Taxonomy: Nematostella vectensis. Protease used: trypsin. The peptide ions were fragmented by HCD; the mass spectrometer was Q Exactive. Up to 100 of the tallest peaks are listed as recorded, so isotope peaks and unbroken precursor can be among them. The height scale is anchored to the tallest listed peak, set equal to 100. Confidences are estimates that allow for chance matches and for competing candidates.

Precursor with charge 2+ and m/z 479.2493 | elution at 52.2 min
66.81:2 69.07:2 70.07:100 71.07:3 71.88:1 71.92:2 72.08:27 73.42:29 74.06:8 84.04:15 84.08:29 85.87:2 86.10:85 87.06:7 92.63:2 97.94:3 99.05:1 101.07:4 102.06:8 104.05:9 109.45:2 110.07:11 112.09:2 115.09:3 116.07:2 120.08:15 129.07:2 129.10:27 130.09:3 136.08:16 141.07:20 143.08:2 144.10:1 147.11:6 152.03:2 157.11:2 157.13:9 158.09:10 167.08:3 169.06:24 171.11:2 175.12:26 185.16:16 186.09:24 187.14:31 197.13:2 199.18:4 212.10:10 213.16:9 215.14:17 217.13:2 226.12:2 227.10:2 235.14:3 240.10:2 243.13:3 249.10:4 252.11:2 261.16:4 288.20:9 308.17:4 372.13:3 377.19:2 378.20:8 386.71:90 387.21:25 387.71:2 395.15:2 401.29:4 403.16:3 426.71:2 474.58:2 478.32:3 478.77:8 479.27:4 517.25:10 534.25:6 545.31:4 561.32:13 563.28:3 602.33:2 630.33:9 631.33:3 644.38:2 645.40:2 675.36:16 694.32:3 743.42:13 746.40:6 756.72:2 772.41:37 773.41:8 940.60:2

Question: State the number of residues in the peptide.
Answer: Its length is 8 residues.

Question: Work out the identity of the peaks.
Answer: 70.07 [immonium P]; 71.07 [immonium P iso1]; 86.10 [immonium L/I]; 87.06 [immonium N]; 112.09 [immonium R-NH3]; 157.11 [y1-H2O]; 158.09 [a2]; 169.06 [b2-NH3]; 175.12 [y1]; 186.09 [b2]; 212.10 [int(NP)]; 288.20 [y2]; 372.13 [int(PNC[+57.0215])]; 378.20 [y6-NH3++]; 386.71 [y6++]; 387.21 [y6++ iso1]; 401.29 [y3]; 561.32 [y4]; 675.36 [y5]; 772.41 [y6]; 773.41 [y6 iso1]

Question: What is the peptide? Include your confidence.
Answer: ANPNC[+57.0215]LLR, 99%

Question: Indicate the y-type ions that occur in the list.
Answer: y1, y2, y3, y4, y5 and y6.

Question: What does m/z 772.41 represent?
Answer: Identity of m/z 772.41: y6 - the last 6 residues (PNCLLR), charge 1+.

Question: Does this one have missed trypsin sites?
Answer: Zero missed sites.

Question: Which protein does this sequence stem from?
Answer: Three-domain arginine kinase (I0FXI8), residues 41 to 48.